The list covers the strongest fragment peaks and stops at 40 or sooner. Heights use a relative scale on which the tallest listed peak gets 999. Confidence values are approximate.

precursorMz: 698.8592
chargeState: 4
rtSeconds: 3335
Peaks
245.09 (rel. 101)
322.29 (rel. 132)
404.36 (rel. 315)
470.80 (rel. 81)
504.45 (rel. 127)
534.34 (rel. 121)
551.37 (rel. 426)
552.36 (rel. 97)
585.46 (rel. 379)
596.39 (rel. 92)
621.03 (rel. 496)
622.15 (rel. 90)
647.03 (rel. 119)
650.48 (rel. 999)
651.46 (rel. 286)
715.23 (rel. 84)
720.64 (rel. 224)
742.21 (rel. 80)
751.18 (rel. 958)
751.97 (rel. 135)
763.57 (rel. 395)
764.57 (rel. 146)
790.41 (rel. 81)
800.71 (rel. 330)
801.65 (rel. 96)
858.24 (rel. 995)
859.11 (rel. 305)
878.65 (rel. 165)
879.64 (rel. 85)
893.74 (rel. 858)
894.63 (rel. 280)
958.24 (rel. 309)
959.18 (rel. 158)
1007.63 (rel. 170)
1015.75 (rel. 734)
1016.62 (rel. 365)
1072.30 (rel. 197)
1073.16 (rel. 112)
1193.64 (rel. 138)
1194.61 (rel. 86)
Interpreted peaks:
| m/z | ion |
|---|---|
| 470.80 | y(8)^2+ |
| 585.46 | y(10)^2+ |
| 621.03 | y(11)^2+ |
| 751.18 | y(13)^2+ |
| 800.71 | y(14)^2+ |
| 858.24 | y(15)^2+ |
| 893.74 | y(16)^2+ |
| 596.39 | y(16)^3+ |
| 958.24 | y(17)^2+ |
| 1015.75 | y(18)^2+ |
| 1072.30 | y(19)^2+ |
| 715.23 | y(19)^3+ |
| 404.36 | b(1) |
| 551.37 | b(2) |
| 650.48 | b(3) |
| 763.57 | b(4) |
| 878.65 | b(5) |
| 1007.63 | b(6) |
| 504.45 | b(6)^2+ |
| 1193.64 | b(8) |
| 647.03 | b(9)^2+ |
| 720.64 | b(10)^2+ |
| 534.34 | y(14)^3+ or b(2)-NH3 |
| 552.36 | b(2) iso1 |
| 651.46 | b(3) iso1 |
| 764.57 | b(4) iso1 |
| 879.64 | b(5) iso1 |
| 1194.61 | b(8) iso1 |
Peptide candidates:
1. (itraq8)-VFVLDEADVM(ox)IATQGHQDQSIR (confidence 99%)
Bond coverage: 13 of 21 | Observed mass: 2791.408 Da | Residues whose order the peaks leave open: T13-Q14, G15-R22

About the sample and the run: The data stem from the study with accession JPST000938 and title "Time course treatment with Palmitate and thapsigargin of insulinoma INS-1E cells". Sample species: Rattus rattus. Experimental condition: material: INS-1E insulinoma cells; strain: INS-1E. Protease used: trypsin. Fragmentation was carried out by CID, with LTQ Orbitrap Velos as the instrument. Fragment tolerance: 0.5 m/z.